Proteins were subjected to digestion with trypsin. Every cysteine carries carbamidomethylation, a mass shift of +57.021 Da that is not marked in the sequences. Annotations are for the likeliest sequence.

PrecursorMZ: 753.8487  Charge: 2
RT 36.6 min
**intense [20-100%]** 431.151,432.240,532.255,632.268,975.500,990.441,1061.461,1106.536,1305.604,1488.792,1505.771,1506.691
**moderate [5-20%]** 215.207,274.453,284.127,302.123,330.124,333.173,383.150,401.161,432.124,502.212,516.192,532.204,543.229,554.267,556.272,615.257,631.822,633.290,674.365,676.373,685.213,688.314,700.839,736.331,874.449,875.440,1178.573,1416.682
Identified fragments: 330.124 b3, 383.150 b4-H2O, 401.161 b4, 532.204 b5, 674.365 y6, 874.449 y8, 975.500 y9, 1106.536 y10, 1506.691 parent
Match: EAEAMTEADVAELK [0.90]
Monoisotopic mass: 1505.6919 Da | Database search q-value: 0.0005 | Measured neutral mass: 1505.683 Da